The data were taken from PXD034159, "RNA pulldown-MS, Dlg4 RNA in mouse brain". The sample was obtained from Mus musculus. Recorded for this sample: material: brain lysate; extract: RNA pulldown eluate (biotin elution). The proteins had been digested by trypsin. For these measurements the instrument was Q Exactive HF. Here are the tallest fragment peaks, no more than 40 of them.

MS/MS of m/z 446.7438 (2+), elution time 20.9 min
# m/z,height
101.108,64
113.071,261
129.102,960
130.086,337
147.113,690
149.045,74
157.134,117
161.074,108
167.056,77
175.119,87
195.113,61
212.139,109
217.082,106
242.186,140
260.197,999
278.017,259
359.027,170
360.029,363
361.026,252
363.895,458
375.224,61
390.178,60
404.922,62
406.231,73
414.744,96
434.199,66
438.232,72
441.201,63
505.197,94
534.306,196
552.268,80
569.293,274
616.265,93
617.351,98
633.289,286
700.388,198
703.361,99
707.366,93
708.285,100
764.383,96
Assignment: KM[+15.9949]EIDLK
ID confidence: probable
Competing matches: KLEM[+15.9949]DLK (unlikely)
More than one peptide fits the precursor and some of the fragments.
Monoisotopic mass: 891.4736 Da
Precursor error: -0.6 ppm
Protein: Myosin-10 (Myh10, Q61879)
Species: Mus musculus
Stretches of unproven order: E3-I4
Peak assignments, taking the likeliest candidate: 147.113 -> y1, 260.197 -> y2, 375.224 -> y3, 617.351 -> y5, 764.383 -> y6, 633.289 -> b5, 129.102 -> y1-H2O, 130.086 -> y1-NH3, 242.186 -> y2-H2O, 700.388 -> y6-CH4SO, 212.139 -> b2-CH4SO, 569.293 -> b5-CH4SO, 616.265 -> b5-NH3, 101.108 -> a1, 414.744 -> prec-CH4SO(2+), 438.232 -> prec-NH3(2+), 505.197 -> internal-M[+15.9949]EID